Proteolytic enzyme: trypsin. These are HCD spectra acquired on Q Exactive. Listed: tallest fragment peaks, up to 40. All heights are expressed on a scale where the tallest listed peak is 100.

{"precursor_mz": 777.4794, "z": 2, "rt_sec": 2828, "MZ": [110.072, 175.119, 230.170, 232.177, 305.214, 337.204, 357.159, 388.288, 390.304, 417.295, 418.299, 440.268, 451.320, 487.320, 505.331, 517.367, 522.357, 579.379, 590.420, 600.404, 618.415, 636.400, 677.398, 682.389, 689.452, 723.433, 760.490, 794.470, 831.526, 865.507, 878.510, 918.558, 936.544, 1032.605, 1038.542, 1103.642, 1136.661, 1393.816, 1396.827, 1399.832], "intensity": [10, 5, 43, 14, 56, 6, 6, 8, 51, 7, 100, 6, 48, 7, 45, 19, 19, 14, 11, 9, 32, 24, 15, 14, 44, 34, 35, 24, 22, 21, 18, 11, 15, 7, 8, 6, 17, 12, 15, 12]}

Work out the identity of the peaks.
451.320 y1 +K[+304.2071], 522.357 y2 +A, 579.379 y3 +G, 636.400 y4 +G, 723.433 y5 +S, 794.470 y6 +A, 865.507 y7 +A, 936.544 y8 +A, 1136.661 y10 +SL, 418.299 b1 +[+304.2071]-I, 505.331 b2 +S, 618.415 b3 +L, 689.452 b4 +A, 760.490 b5 +A, 831.526 b6 +A, 918.558 b7 +S, 1032.605 b9 +GG, 1103.642 b10 +A, 487.320 b2-18, 600.404 b3-18, 390.304 a1, 590.420 a3, 305.214 cleaved tag

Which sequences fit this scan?
[+304.2071]-ISLAAASGGAK[+304.2071]
How sure: near certain
Other contenders: none

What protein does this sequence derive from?
Cytoplasmic dynein 1 heavy chain 1 (DYNC1H1, Q14204), residues 4492 to 4502.

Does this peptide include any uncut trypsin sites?
Count: 0.

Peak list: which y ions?
y1, y2, y3, y4, y5, y6, y7, y8 and y10.

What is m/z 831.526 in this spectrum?
The ion observed at m/z 831.526 is b6. It represents the first 6 residues (ISLAAA), charge 1+.